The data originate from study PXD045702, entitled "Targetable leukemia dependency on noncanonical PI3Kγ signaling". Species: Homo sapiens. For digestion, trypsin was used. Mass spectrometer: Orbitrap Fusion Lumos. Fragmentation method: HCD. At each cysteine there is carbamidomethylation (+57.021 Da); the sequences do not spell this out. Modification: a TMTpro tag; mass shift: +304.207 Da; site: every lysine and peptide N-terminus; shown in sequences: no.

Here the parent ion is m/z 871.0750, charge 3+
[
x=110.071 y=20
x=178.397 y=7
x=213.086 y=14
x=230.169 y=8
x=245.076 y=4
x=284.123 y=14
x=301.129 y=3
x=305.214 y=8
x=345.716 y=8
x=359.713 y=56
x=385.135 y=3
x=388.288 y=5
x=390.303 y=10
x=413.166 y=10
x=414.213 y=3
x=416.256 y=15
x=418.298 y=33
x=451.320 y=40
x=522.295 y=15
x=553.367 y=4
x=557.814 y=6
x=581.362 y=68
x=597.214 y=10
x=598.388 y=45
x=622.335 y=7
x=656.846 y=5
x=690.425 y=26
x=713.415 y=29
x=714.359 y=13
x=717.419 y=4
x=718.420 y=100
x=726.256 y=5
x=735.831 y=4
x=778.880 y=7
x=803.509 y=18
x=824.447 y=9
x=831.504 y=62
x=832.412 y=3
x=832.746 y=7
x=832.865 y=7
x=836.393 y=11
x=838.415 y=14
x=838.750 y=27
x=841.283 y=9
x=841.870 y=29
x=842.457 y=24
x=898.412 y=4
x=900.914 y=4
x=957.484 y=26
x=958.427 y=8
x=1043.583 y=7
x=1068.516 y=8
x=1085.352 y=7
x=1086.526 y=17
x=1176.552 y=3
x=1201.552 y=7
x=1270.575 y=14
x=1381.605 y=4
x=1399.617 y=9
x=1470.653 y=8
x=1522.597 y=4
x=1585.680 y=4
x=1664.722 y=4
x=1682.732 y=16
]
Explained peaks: 451.320 y1 +K, 598.388 y2 +F, 713.415 y3 +D, 842.457 y4 +E, 957.484 y5 +D, 1086.526 y6 +E, 1201.552 y7 +D, 418.298 b1 +I, 581.362 b2 +Y, 718.420 b3 +H, 359.713 b3^2, 831.504 b4 +L, 416.256 b4^2, 1043.583 b6 +PD, 522.295 b6^2, 557.814 b7^2 +A, 622.335 b8^2 +E, 824.447 y4-H2O, 1068.516 y6-H2O, 1270.575 y8-H3PO4, 1399.617 y9-H3PO4, 1470.653 y10-H3PO4, 735.831 y10-H3PO4^2, 1585.680 y11-H3PO4, 1682.732 y12-H3PO4, 841.870 y12-H3PO4^2, 898.412 y13-H3PO4^2, 656.846 b9-H3PO4^2, 714.359 b10-H3PO4^2, 778.880 b11-H3PO4^2, 836.393 b12-H3PO4^2, 900.914 b13-H3PO4^2, 958.427 b14-H3PO4^2, 390.303 a1, 553.367 a2, 690.425 a3, 803.509 a4, 838.415 p-H3PO4^3, 213.086 internal-PD, 245.076 internal-DE, 284.123 internal-PDA, 301.129 internal-YH, 413.166 internal-PDAE, 414.213 internal-YHL, 110.071 H immonium, 305.214 tag ion, 838.750 p-H3PO4^3 isotope
Proposed sequence: IYHLPDAES[Phospho]DEDEDFK - 99%
PTMs: phosphorylation on S9
Precursor error: +0.3 ppm
Intensity explained: 90%
Cleavages seen: 14 of 15
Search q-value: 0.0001
From protein: Septin-2 (SEPTIN2, Q15019)
Protein positions: 210-225
Precursor neutral mass: 2610.203 Da
Stretches of unproven order: P5-D6